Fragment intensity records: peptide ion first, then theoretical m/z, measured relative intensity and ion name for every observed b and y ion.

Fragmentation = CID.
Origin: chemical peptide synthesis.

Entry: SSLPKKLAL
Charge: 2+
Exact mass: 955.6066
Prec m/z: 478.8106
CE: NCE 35
mass | RA | assignment
:--- | :--- | :---
175.071 | 5 | b2
203.139 | 6 | y2
288.155 | 3 | b3
316.223 | 1 | y3
335.237 | 33 | y6²⁺
377.745 | 1 | b7²⁺
385.208 | 4 | b4
391.779 | 42 | y7²⁺
413.263 | 25 | b8²⁺
435.295 | 15 | y8²⁺
444.318 | 8 | y4
572.413 | 6 | y5
641.398 | 5 | b6
669.466 | 100 | y6
754.482 | 9 | b7
782.550 | 5 | y7
825.519 | 5 | b8
END

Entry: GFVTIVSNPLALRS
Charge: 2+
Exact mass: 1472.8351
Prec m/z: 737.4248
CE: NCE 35
mass | RA | assignment
:--- | :--- | :---
262.151 | 11 | y2
304.166 | 4 | b3
375.235 | 14 | y3
405.213 | 6 | b4
446.272 | 19 | y4
518.297 | 21 | b5
559.356 | 2 | y5
585.846 | 7 | y11²⁺
617.366 | 25 | b6
635.380 | 9 | y12²⁺
656.409 | 72 | y6
684.904 | 58 | b13²⁺
704.398 | 24 | b7
708.914 | 5 | y13²⁺
770.452 | 58 | y7
818.441 | 18 | b8
857.484 | 73 | y8
915.493 | 1 | b9
956.552 | 100 | y9
1028.578 | 11 | b10
1069.636 | 12 | y10
1099.615 | 11 | b11
1170.684 | 11 | y11
1212.699 | 18 | b12
1269.753 | 2 | y12
END

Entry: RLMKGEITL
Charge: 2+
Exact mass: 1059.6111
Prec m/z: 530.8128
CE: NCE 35
mass | RA | assignment
:--- | :--- | :---
233.150 | 29 | y2
270.192 | 9 | b2
346.234 | 4 | y3
358.200 | 9 | b6²⁺
401.233 | 100 | b3
414.742 | 49 | b7²⁺
452.762 | 2 | y8²⁺
465.265 | 58 | b8²⁺
475.276 | 2 | y4
586.349 | 6 | b5
660.393 | 5 | y6
715.392 | 34 | b6
791.433 | 1 | y7
828.476 | 62 | b7
904.517 | 2 | y8
929.524 | 3 | b8
END

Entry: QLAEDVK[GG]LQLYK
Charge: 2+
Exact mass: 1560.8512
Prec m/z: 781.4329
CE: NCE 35
mass | RA | assignment
:--- | :--- | :---
242.150 | 5 | b2
310.176 | 32 | y2
313.187 | 7 | b3
423.260 | 46 | y3
442.230 | 6 | b4
449.735 | 1 | b7²⁺
453.774 | 3 | y6²⁺
503.308 | 17 | y7²⁺
551.319 | 60 | y4
557.257 | 7 | b5
560.822 | 14 | y8²⁺
570.306 | 5 | b9²⁺
625.343 | 20 | y9²⁺
626.848 | 3 | b10²⁺
656.325 | 11 | b6
660.862 | 46 | y10²⁺
664.403 | 76 | y5
708.380 | 8 | b11²⁺
717.404 | 14 | y11²⁺
898.463 | 11 | b7
906.541 | 100 | y6
1005.609 | 47 | y7
1011.547 | 16 | b8
1120.636 | 47 | y8
1139.605 | 9 | b9
1249.679 | 22 | y9
1252.690 | 10 | b10
1320.716 | 26 | y10
1415.753 | 9 | b11
1433.800 | 1 | y11
END